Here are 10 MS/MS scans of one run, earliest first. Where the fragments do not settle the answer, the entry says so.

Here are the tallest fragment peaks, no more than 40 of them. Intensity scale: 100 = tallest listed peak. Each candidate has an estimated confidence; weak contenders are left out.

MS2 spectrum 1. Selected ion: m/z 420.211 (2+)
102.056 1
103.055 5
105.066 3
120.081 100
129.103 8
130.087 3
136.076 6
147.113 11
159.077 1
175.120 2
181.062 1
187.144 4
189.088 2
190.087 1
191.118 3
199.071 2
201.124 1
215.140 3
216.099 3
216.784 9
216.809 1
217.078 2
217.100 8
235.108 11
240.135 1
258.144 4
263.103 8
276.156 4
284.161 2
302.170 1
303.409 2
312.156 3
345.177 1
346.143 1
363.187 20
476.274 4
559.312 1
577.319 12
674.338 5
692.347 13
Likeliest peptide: FDTISEK
How sure: 98%
Competing matches: none in contention
Modifications: none | Formula: C37H58N8O14 | Monoisotopic mass: 838.4072 Da
Annotated peaks: y1+ = 147.113, y2+ = 276.156, y3+ = 363.187, y4+ = 476.274, y5+ = 577.319, y6+ = 692.347, b2+ = 263.103, y1-H2O+ = 129.103, y1-NH3+ = 130.087, y2-H2O+ = 258.144, y3-H2O+ = 345.177, y5-H2O+ = 559.312, y6-H2O+ = 674.338, b3-H2O+ = 346.143, a2+ = 235.108, int. TI-CO = 187.144, int. IS = 201.124, int. TI = 215.140, int. TIS-H2O = 284.161, int. TIS = 302.170, imm. E = 102.056, imm. F = 120.081

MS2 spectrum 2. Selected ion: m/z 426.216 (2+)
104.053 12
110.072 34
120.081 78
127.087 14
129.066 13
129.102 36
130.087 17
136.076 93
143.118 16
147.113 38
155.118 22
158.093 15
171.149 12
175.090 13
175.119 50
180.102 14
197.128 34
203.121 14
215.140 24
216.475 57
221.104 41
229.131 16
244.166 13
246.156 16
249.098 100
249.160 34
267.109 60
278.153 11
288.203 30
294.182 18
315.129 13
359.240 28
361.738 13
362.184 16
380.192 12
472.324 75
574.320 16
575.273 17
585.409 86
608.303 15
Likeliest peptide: none found

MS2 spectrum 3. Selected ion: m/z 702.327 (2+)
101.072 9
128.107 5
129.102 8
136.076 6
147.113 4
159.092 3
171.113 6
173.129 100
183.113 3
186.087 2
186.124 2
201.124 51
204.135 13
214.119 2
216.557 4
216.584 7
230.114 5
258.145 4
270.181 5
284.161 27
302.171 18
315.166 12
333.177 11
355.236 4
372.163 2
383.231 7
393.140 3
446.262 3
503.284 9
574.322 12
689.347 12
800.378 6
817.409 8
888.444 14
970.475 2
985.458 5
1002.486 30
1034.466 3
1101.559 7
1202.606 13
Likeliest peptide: KFDEHEDGLEGK
How sure: 90%
Competing matches: none in contention
Modifications: none | Formula: C60H90N16O23 | Monoisotopic mass: 1402.6365 Da
Annotated peaks: y1+ = 147.113, y2+ = 204.135, y3+ = 333.177, y4+ = 446.262, y5+ = 503.284, y1-H2O+ = 129.102, y2-H2O+ = 186.124, y3-H2O+ = 315.166

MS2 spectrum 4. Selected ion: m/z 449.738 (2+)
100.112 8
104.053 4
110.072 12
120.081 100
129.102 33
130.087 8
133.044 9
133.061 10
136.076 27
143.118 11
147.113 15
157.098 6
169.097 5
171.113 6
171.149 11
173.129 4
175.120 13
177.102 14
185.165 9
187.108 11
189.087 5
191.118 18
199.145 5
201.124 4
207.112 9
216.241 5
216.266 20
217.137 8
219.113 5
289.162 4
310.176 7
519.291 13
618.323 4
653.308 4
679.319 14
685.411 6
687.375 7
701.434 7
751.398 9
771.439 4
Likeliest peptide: FSQFLEK
How sure: 40%
Competing matches: something else (confidence 60%)
Annotated peaks: y1+ = 147.113, y6+ = 751.398, y1-H2O+ = 129.102, y1-NH3+ = 130.087, y4-NH3+ = 519.291, a2+ = 207.112, imm. F = 120.081

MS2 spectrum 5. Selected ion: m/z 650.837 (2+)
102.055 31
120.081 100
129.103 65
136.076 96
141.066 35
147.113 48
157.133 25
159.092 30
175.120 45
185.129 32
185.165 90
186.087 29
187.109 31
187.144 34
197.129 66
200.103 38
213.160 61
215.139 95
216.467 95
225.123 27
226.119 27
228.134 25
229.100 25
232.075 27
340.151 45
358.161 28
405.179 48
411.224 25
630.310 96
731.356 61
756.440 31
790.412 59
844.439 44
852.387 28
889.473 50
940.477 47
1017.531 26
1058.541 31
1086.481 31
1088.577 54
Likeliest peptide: not identified

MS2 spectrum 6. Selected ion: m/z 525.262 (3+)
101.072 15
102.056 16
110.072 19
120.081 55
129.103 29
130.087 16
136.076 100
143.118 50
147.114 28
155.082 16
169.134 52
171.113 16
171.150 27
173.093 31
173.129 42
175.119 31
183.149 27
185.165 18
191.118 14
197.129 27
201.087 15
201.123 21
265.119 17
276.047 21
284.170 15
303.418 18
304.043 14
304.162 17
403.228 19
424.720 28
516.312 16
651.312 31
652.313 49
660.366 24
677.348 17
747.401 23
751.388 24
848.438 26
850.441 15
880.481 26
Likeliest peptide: no peptide assigned

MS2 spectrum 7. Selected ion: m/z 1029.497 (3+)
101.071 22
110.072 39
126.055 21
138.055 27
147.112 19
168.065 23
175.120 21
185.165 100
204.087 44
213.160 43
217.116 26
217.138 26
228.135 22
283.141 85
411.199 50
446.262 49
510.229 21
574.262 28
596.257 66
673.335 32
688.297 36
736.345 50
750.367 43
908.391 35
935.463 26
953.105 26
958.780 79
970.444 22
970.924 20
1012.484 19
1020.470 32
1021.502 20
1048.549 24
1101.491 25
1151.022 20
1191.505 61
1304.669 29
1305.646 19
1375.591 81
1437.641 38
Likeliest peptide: VLPGQQYVYVLHANEPSPGEGDSNC(cam)VTR
How sure: 90%
Competing matches: none in contention
Modifications: carbamidomethylation on C25 | Formula: C133H204N38O45S | Monoisotopic mass: 3085.4563 Da | Source protein: Ceruloplasmin (Cp, Q61147) | Location: 149-176
Annotated peaks: y1+ = 175.120, y6+ = 736.345, y8+ = 908.391, y11+ = 1191.505, y11++ = 596.257, y13+ = 1375.591, y13++ = 688.297, y18++ = 970.444, y20++ = 1101.491, y21++ = 1151.022, y26++ = 1437.641, y26+++ = 958.780, b2+ = 213.160, b9+ = 1048.549, a2+ = 185.165, int. PGQ = 283.141, int. PGQQ = 411.199, int. PGQQY = 574.262, int. PGQQYV = 673.335, imm. Q = 101.071, imm. H = 110.072

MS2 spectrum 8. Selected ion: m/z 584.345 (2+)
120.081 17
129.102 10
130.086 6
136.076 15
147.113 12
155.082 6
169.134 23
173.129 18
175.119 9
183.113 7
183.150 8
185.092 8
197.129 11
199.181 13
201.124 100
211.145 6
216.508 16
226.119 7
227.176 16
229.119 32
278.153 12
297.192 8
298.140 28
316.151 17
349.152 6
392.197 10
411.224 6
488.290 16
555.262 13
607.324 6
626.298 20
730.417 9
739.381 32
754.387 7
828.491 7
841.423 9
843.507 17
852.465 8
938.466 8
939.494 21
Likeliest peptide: no reliable match

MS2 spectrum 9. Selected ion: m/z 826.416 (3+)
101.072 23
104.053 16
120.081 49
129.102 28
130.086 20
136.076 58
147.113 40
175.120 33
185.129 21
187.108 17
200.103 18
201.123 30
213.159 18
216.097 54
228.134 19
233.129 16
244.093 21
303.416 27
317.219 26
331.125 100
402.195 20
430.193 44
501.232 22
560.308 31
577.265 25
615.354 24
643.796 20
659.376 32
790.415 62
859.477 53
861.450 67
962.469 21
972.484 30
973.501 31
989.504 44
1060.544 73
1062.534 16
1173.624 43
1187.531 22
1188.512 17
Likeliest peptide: VSNGAGSMSVSLVADENPFAQGALR
How sure: 40%
Competing matches: something else (confidence 60%)
Annotated peaks: y1+ = 175.120, y6+ = 615.354, y8+ = 859.477, y21++ = 1060.544, b2+ = 187.108, imm. Q = 101.072, imm. M = 104.053, imm. F = 120.081

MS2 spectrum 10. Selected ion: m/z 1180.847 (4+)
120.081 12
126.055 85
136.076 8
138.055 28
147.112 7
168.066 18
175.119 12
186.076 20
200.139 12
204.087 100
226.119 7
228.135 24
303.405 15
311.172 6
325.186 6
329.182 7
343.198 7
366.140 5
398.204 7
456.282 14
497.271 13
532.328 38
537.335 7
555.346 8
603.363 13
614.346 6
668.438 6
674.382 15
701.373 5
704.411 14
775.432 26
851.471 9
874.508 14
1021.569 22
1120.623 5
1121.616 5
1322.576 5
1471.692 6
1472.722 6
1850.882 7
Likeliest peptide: not identified

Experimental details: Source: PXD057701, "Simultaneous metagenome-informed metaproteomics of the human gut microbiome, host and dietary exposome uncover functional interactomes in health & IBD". The study covers Homo sapiens and Mus musculus. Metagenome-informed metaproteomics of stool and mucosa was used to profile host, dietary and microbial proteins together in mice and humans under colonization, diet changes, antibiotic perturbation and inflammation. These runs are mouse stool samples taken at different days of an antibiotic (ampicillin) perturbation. Proteins were cut into peptides with trypsin. Ion dissociation was performed by HCD.